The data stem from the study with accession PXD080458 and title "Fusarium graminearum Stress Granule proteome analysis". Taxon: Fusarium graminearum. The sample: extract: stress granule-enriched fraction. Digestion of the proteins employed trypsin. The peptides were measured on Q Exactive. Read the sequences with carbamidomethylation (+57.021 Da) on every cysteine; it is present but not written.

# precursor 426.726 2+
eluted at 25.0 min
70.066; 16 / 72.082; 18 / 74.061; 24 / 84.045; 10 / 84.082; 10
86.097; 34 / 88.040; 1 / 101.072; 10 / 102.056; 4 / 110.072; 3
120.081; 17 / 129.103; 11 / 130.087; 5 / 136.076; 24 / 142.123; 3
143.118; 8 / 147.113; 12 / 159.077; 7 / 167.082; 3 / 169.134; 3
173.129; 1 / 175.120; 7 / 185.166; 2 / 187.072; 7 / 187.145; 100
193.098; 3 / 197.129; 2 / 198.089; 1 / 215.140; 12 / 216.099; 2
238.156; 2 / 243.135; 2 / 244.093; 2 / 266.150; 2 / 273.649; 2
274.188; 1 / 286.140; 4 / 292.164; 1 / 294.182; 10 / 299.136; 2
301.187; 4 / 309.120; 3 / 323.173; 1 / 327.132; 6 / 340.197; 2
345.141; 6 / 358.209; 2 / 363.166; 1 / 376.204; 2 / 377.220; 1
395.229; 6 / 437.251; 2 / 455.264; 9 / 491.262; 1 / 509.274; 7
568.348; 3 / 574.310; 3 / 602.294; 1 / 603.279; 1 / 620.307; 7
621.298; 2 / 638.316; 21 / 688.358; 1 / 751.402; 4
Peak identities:
147.113  y1 +K
294.182  y2 +F
395.229  y3 +T
509.274  y4 +N
638.316  y5 +E
751.402  y6 +L
376.204  y6^2
215.140  b2 +TL
129.103  y1-H2O
130.087  y1-NH3
377.220  y3-H2O
491.262  y4-H2O
620.307  y5-H2O
197.129  b2-H2O
74.061  a1
187.145  a2
198.089  int. NT-H2O
216.099  int. NT
243.135  int. LE
244.093  int. EN
327.132  int. ENT-H2O
345.141  int. ENT
363.166  int. NTF
84.045  imm E-H2O
84.082  imm K-NH3
86.097  imm L/I
102.056  imm E
120.081  imm F
Best hit: TLENTFK, very high, 99%
PTMs: none
Intensity explained: 67%
Backbone bonds with an ion: 6 of 6
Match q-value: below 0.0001
Protein match: Serine hydroxymethyltransferase (FUG_LOCUS356281, A0A2H3FG58)
Position in protein: 333-339
Species: Gibberella zeae
Measured neutral mass: 851.437 Da
Stretches of unproven order: none